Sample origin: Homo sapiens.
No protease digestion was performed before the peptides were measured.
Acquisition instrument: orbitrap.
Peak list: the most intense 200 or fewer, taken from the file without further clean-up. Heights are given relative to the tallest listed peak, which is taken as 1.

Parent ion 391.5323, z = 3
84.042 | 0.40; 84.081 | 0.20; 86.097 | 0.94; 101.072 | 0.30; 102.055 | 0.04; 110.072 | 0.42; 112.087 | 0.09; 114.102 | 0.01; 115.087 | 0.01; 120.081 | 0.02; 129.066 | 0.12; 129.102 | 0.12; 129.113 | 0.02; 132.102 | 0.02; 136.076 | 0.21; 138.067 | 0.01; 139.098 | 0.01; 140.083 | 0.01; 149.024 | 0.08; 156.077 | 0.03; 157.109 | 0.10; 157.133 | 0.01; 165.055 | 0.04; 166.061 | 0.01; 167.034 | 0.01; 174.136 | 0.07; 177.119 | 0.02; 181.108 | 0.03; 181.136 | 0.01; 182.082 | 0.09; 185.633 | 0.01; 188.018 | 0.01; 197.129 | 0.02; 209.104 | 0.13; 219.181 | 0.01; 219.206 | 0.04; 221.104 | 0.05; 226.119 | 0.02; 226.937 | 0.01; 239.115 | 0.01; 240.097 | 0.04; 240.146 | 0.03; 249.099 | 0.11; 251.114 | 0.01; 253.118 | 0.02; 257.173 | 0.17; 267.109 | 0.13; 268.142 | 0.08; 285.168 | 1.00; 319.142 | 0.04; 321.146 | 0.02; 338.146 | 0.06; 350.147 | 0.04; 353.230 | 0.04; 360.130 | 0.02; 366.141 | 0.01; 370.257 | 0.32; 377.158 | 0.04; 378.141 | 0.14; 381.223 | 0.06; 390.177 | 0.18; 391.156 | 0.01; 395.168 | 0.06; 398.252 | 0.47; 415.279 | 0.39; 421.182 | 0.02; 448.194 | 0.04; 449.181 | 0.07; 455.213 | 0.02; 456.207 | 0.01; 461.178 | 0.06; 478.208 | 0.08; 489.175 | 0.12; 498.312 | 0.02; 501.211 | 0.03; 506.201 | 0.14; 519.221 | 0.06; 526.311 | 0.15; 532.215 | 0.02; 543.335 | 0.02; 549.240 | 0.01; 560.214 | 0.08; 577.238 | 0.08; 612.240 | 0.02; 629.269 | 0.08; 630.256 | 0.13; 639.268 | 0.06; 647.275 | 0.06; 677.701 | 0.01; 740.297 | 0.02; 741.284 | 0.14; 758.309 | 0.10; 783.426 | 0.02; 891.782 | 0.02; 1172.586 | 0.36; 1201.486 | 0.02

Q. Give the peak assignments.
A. y1 182.08, y2 253.12, y4 519.22, y5 647.28, b2 285.17, b3 398.25, b4 526.31, y4-H2O 501.21, y5-H2O 629.27, y5-NH3 630.26, y6-NH3 758.31, b2-NH3 268.14, b3-NH3 381.22, a1 129.11, a2 257.17, a3 370.26, parent 1172.59, internal HA-CO 181.11, internal HA 209.10, internal EH-CO 239.12, internal EH-H2O 249.10, internal EH 267.11, internal EHA 338.15, internal QEH-H2O 377.16, internal QEH 395.17, imm(L/I) 86.10, imm(Q) 101.07, imm(E) 102.06, imm(H) 110.07, imm(R-NH3) 112.09, imm(Y) 136.08

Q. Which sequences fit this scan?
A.
  RQLQQEHAY: 99%

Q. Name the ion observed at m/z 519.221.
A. The annotation at m/z 519.221 is y4, which stands for the last 4 residues (EHAY), charge 1+.

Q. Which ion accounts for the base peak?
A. What appears at m/z 285.168 is b2, namely the first 2 residues (RQ), charge 1+.

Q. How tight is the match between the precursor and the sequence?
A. The calculated m/z is 391.5317, so the error is +1.4 ppm.

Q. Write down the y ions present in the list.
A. y1, y2, y4 and y5.